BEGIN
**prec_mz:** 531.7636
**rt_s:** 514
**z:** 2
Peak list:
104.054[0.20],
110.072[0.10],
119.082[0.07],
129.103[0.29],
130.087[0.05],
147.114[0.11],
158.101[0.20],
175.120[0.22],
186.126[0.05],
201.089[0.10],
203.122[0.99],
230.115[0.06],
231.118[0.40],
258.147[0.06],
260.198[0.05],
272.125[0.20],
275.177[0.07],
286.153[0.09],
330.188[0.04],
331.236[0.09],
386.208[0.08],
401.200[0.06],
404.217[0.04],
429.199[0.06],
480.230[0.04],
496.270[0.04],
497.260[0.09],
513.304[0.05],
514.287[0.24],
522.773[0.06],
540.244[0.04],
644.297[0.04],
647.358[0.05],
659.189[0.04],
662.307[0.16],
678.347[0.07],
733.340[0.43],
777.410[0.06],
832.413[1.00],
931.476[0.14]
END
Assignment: MVVAEEEQK (very high)
PTMs: none; Elemental formula: C44H75N11O17S; Calculated mass: 1061.5063 Da; Mass error: +6.0 ppm; Intensity explained: 68%; Bond coverage: 7 of 8; Residues whose order the peaks leave open: none
Annotated peaks:
| m/z | ion |
|---|---|
| 104.054 | imm M |
| 129.103 | y1-H2O |
| 130.087 | y1-NH3 |
| 147.114 | y1 |
| 201.089 | AE internal |
| 203.122 | a2 |
| 231.118 | b2 |
| 258.147 | y2-NH3 |
| 275.177 | y2 |
| 330.188 | b3 |
| 386.208 | y3-H2O |
| 404.217 | y3 |
| 429.199 | VAEE internal |
| 644.297 | y5-H2O |
| 662.307 | y5 |
| 733.340 | y6 |
| 832.413 | y7 |
| 931.476 | y8 |

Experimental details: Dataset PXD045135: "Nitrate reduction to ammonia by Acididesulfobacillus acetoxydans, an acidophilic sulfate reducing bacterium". Species sampled: Acididesulfobacillus acetoxydans. Sample conditions: strain: DSM 29876; material: cells; medium: anoxic basal medium with glycerol and yeast extract; time: mid-exponential phase; treatment: nitrate as electron acceptor (20 mM nitrate). The digestion used trypsin. Run on Orbitrap Exploris 480, fragmented with HCD.